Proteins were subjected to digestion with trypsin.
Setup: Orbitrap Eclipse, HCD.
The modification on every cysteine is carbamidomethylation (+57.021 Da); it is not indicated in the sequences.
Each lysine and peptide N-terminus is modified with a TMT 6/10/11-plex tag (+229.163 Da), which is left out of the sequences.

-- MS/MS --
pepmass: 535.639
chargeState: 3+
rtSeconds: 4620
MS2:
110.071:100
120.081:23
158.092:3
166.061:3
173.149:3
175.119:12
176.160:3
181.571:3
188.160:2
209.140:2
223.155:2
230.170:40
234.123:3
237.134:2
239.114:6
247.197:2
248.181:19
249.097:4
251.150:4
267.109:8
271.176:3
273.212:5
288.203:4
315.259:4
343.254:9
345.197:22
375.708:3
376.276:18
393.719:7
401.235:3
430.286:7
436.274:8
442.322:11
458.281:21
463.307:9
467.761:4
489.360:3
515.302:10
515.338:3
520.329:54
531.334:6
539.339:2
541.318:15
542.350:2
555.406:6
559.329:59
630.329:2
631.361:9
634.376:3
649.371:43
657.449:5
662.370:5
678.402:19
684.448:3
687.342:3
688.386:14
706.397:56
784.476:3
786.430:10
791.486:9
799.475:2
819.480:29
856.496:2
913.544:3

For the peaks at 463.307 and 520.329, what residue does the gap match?
Gap of 57.022 observed, consistent with residue mass 57.021 for glycine (G).

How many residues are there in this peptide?
Residue count: 10.

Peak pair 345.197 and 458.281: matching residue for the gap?
Gap of 113.084 observed, consistent with residue mass 113.084 for leucine or isoleucine (L/I).

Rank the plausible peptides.
DLTFLHEGSK, probability 0.99

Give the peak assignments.
m/z 110.071: H immonium
m/z 559.329: b3
m/z 706.397: b4
m/z 520.329: y3
m/z 649.371: y4
m/z 230.170: cleaved tag
m/z 819.480: b5
m/z 120.081: F immonium
m/z 345.197: b1
m/z 458.281: b2
m/z 678.402: a4
m/z 376.276: y1
m/z 541.318: b3-H2O
m/z 688.386: b4-H2O
m/z 786.430: y5
m/z 463.307: y2
m/z 631.361: y4-H2O
m/z 791.486: a5
m/z 267.109: internal HE
m/z 430.286: a2
m/z 393.719: y5++
m/z 531.334: a3
m/z 239.114: internal HE-CO
m/z 249.097: internal HE-H2O
m/z 251.150: internal LH
m/z 223.155: y2-H2O++

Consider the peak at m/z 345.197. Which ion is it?
m/z 345.197 is b1: the first residue (D), charge 1+.

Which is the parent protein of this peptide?
Rap guanine nucleotide exchange factor-like 1 (Rapgefl1, Q68EF8), residues 582 to 591.

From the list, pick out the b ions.
b1, b2, b3, b4 and b5.